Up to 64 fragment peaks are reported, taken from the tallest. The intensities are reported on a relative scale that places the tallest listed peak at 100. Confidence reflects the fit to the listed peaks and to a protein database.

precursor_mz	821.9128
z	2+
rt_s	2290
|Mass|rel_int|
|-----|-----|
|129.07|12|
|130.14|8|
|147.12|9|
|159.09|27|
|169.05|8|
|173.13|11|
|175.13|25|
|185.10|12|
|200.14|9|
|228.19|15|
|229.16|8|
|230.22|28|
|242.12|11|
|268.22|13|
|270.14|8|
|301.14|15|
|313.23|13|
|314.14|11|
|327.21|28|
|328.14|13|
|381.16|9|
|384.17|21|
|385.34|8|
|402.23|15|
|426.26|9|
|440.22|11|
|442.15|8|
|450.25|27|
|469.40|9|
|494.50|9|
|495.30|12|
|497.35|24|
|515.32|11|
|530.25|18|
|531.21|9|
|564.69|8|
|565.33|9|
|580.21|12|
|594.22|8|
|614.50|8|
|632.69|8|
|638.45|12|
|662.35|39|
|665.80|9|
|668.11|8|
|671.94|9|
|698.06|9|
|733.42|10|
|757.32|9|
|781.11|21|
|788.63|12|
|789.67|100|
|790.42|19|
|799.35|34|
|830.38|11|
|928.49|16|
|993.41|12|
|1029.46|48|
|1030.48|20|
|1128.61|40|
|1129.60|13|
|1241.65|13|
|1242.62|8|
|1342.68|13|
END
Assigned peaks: {"b2": 159.09, "y1": 175.13, "b3": 230.22, "b4": 301.14, "b5-H2O": 384.17, "b5-H2O M+1": 385.34, "b5": 402.23, "y3": 450.25, "b6-H2O": 497.35, "b6": 515.32, "y9^2": 564.69, "y4": 565.33, "b7": 614.50, "y5": 662.35, "y11^2": 671.94, "y6": 799.35, "y7": 928.49, "y8": 1029.46, "y8 M+1": 1030.48, "y9": 1128.61, "y9 M+1": 1129.60, "y10": 1241.65, "y10 M+1": 1242.62, "y11": 1342.68}
Match: TGAATIVTEHPDQFR [very high, 99%]
PTMs: none; Elemental formula: C71H111N21O24; Monoisotopic mass: 1641.8111 Da; Error: -0.0 ppm; Share of listed intensity explained: 47%; Bond coverage: 12 of 14; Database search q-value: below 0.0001; From protein: N-acetyltransferase domain-containing protein (MSMEG_5352, A0R358); Residues: 10-24; Organism: Mycolicibacterium smegmatis; Order not shown by the fragments: T1-G2, Q13-F14

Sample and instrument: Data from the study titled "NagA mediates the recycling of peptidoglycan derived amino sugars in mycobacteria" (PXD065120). Taxonomy: Mycolicibacterium smegmatis. Sample conditions: material: whole cells; medium: Middlebrook 7H9; time: mid-exponential phase (OD600 0.8); genotype: nagA deletion mutant. The enzyme used for digestion was trypsin. The experiment used Orbitrap Fusion as its mass spectrometer. Fragment masses are of low resolution, good to about 0.5 m/z.